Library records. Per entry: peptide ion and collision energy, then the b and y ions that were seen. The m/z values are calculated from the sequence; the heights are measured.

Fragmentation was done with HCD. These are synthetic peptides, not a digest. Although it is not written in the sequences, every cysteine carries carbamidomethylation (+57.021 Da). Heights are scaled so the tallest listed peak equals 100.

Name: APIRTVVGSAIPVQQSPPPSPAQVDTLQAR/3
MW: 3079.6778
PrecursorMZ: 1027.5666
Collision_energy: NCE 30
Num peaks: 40
169.097 1 b2
175.119 2 y1
246.156 1 y2
374.215 1 y3
476.782 2 b10^2+
487.299 1 y4
533.324 1 b11^2+
549.799 5 y10^2+
581.851 2 b12^2+
588.346 7 y5
638.398 1 b6
641.841 6 y12^2+
690.367 36 y13^2+
695.414 1 b14^2+
703.373 4 y6
737.467 3 b7
738.894 100 y14^2+
759.444 3 b15^2+
782.410 6 y15^2+
802.442 2 y7
802.960 3 b16^2+
851.486 1 b17^2+
881.520 1 b9
930.500 2 y8
952.557 8 b10
1001.537 1 y9
1008.529 4 y19^2+
1065.641 44 b11
1098.590 9 y10
1100.590 1 y21^2+
1185.622 2 y11
1261.763 6 b13
1282.675 12 y12
1379.728 20 y13
1389.821 4 b14
1476.781 28 y14
1517.880 4 b15
1563.812 5 y15
1604.912 21 b16
1691.871 1 y16

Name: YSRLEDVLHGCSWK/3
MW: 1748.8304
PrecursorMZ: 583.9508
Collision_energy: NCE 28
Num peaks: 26
147.113 25 y1
251.103 1 b2
333.192 6 y2
382.682 8 b6^2+
387.671 100 y6^2+
407.204 3 b3
420.224 4 y3
432.217 7 b7^2+
444.213 22 y7^2+
488.759 3 b8^2+
493.747 50 y8^2+
551.261 6 y9^2+
557.288 36 b9^2+
585.799 10 b10^2+
637.276 82 y5
649.330 6 b5
665.814 16 b11^2+
672.324 3 y11^2+
709.330 26 b12^2+
764.357 71 b6
774.335 64 y6
802.370 13 b13^2+
863.426 53 b7
887.419 9 y7
976.510 58 b8
1113.569 2 b9

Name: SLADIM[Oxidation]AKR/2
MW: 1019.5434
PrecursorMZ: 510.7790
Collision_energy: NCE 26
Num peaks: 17
175.119 10 y1
201.123 50 b2
272.160 10 b3
303.214 3 y2
317.689 9 y5^2+
374.251 7 y3
375.202 8 y6^2+
387.187 16 b4
410.721 73 y7^2+
467.263 15 y8^2+
500.271 4 b5
521.286 19 y4
634.370 21 y5
718.344 2 b7
749.397 36 y6
820.435 100 y7
846.439 2 b8

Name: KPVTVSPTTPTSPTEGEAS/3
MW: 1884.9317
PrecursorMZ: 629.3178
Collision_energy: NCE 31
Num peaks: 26
106.050 67 y1
177.087 89 y2
226.155 11 b2
306.689 3 b6^2+
325.223 24 b3
363.151 3 y4
405.740 4 b8^2+
426.271 13 b4
456.263 4 b9^2+
525.340 56 b5
555.314 3 b11^2+
612.372 89 b6
647.356 4 b13^2+
697.880 4 b14^2+
709.424 3 b7
762.401 5 b15^2+
790.912 10 b16^2+
810.472 30 b8
855.433 24 b17^2+
890.952 4 b18^2+
911.520 100 b9
975.427 27 y10
1008.572 4 b10
1109.620 13 b11
1196.652 10 b12
1293.705 4 b13

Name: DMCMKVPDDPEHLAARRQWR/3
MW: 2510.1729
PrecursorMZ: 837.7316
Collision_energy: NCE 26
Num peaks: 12
175.119 9 y1
407.105 18 b3
538.146 9 b4
597.342 11 y9^2+
666.241 9 b5
710.389 100 y11^2+
765.309 32 b6
767.903 22 y12^2+
873.943 90 y14^2+
923.477 24 y15^2+
987.524 14 y16^2+
1092.416 16 b9

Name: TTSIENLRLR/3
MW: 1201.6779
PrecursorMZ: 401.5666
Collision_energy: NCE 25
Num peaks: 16
175.119 2 y1
203.103 7 b2
222.656 1 y3^2+
279.198 1 y4^2+
288.203 1 y2
290.135 1 b3
336.219 3 y5^2+
400.741 6 y6^2+
444.304 1 y3
457.283 9 y7^2+
500.799 100 y8^2+
514.790 1 b9^2+
551.322 22 y9^2+
557.388 1 y4
671.431 1 y5
800.474 1 y6

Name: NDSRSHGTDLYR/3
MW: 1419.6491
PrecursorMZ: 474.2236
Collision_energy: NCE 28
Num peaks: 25
175.119 15 y1
230.077 17 b2
334.174 1 y5^2+
338.182 13 y2
349.154 44 b6^2+
362.685 1 y6^2+
377.665 30 b7^2+
428.189 17 b8^2+
431.214 7 y7^2+
451.266 44 y3
473.210 4 b4
485.702 33 b9^2+
542.244 10 b10^2+
552.781 7 y9^2+
560.242 9 b5
566.293 49 y4
596.297 100 y10^2+
623.776 4 b11^2+
653.810 98 y11^2+
667.341 33 y5
697.301 10 b6
724.362 89 y6
754.323 1 b7
861.421 1 y7
948.453 1 y8

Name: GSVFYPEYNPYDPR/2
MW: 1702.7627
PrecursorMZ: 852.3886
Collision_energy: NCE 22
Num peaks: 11
175.119 10 y1
244.129 8 b3
272.172 37 y2
391.198 13 b4
554.261 18 b5
575.762 11 y9^2+
647.315 9 y5
657.293 7 y10^2+
761.358 7 y6
1150.516 100 y9
1313.580 8 y10

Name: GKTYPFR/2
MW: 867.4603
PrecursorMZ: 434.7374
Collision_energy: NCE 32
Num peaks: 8
175.119 52 y1
186.124 35 b2
287.171 6 b3
322.187 39 y2
419.240 50 y3
450.235 1 b4
582.303 43 y4
683.351 100 y5

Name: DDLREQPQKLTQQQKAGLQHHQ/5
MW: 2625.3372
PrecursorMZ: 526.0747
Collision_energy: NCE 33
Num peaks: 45
147.076 100 y1
211.101 17 y3^2+
231.061 72 b2
250.627 5 b4^2+
275.130 45 y4^2+
284.135 100 y2
315.148 4 b5^2+
331.672 7 y5^2+
344.145 5 b3
360.183 11 y6^2+
379.177 19 b6^2+
395.701 37 y7^2+
421.194 74 y3
427.704 8 b7^2+
442.233 5 b11^3+
459.749 55 y8^2+
484.920 4 b12^3+
500.246 23 b4
506.271 39 y13^3+
523.778 15 y9^2+
548.969 33 y14^3+
555.781 4 b9^2+
570.292 26 b14^3+
587.807 17 y10^2+
612.323 40 b10^2+
612.990 14 b15^3+
624.006 68 y16^3+
629.289 46 b5
636.669 6 b16^3+
651.837 13 y11^2+
655.676 17 b17^3+
662.337 13 y5
662.846 11 b11^2+
693.371 16 b18^3+
702.361 26 y12^2+
719.358 27 y6
726.876 14 b12^2+
757.348 88 b6
758.903 21 y13^2+
781.744 11 b20^3+
790.395 28 y7
822.950 17 y14^2+
854.934 6 b14^2+
918.490 7 y8
982.459 11 b8

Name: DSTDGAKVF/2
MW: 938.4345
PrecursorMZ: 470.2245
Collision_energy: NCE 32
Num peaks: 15
166.086 100 y1
203.066 47 b2
265.155 18 y2
304.114 2 b3
318.671 6 y6^2+
369.195 9 y7^2+
393.250 30 y3
464.287 13 y4
476.162 4 b5
521.308 60 y5
547.199 14 b6
636.335 82 y6
675.294 4 b7
737.383 34 y7
774.363 18 b8

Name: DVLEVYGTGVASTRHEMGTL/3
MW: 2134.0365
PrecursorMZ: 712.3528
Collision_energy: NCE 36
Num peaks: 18
132.102 23 y1
215.103 100 b2
233.150 10 y2
328.187 39 b3
457.229 27 b4
629.814 13 y12^2+
680.338 16 y13^2+
708.849 22 y14^2+
790.380 43 y15^2+
839.914 18 y16^2+
843.414 10 y7
904.436 10 y17^2+
944.462 22 y8
1031.494 28 y9
1102.531 61 y10
1258.621 19 y12
1359.669 16 y13
1416.690 15 y14

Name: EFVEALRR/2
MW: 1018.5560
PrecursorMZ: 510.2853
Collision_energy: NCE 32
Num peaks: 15
175.119 86 y1
258.174 45 y4^2+
277.118 68 b2
322.696 15 y5^2+
331.220 4 y2
372.230 37 y6^2+
376.187 11 b3
444.304 9 y3
445.764 100 y7^2+
505.229 5 b4
515.341 28 y4
576.266 2 b5
644.384 36 y5
743.452 29 y6
845.452 42 b7